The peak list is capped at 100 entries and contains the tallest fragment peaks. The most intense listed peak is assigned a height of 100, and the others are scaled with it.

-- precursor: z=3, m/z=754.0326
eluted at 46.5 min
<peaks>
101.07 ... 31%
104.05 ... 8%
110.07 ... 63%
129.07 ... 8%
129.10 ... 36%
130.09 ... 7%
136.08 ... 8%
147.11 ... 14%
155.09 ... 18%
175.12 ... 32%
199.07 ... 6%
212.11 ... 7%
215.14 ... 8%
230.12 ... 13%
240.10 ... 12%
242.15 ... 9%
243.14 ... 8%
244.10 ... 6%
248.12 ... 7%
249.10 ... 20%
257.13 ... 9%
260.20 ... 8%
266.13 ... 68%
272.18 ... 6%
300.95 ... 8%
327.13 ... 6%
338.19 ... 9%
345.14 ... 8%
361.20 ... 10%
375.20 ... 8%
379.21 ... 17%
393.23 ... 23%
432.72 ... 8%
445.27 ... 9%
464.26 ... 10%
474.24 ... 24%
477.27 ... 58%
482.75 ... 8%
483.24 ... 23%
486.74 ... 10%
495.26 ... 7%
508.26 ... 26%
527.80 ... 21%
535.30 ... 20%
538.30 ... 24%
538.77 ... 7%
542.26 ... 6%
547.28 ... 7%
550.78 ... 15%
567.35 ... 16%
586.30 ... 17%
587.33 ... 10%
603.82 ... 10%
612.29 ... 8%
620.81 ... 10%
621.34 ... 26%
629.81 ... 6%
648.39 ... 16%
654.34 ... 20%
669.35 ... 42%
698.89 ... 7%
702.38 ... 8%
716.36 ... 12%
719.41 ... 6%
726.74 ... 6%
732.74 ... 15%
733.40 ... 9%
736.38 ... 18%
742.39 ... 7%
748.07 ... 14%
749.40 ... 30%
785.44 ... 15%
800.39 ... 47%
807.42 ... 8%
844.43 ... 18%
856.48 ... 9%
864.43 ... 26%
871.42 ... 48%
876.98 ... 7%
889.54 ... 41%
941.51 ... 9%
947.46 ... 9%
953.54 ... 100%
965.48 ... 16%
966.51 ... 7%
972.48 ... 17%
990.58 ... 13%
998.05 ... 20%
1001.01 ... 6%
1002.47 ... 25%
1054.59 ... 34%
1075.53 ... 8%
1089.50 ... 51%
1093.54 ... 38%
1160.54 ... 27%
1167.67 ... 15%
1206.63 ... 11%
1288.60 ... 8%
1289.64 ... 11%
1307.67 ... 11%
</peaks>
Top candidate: KAGTTQEQQQASMAMMSLYR (0.99)
PTMs: none; Elemental formula: C92H154N28O32S3; Calculated mass: 2259.0446 Da; Matched intensity: 29%; Bonds covered: 13 of 19; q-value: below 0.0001; Residues whose order the peaks leave open: K1-Q6, S17-L18
Ion assignments:
* 175.12 = y1 +R
* 338.19 = y2 +Y
* 538.30 = y4 +SL
* 669.35 = y5 +M
* 800.39 = y6 +M
* 871.42 = y7 +A
* 1002.47 = y8 +M
* 1089.50 = y9 +S
* 1160.54 = y10 +A
* 1288.60 = y11 +Q
* 587.33 = b6
* 716.36 = b7 +E
* 844.43 = b8 +Q
* 972.48 = b9 +Q
* 486.74 = b9++
* 550.78 = b10++ +Q
* 586.30 = b11++ +A
* 629.81 = b12++ +S
* 542.26 = b10-NH3++
* 620.81 = b12-H2O++
* 212.11 = int(AGT-H2O)
* 230.12 = int(AGT)
* 101.07 = imm(Q)
* 104.05 = imm(M)
* 136.08 = imm(Y)

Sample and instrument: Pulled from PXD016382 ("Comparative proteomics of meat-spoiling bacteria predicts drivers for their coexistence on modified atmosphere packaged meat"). Recorded for this sample: material: bacterial cells; medium: meat simulation medium; time: exponential growth phase. The proteins underwent trypsin digestion. Acquisition: HCD on Q Exactive HF-X.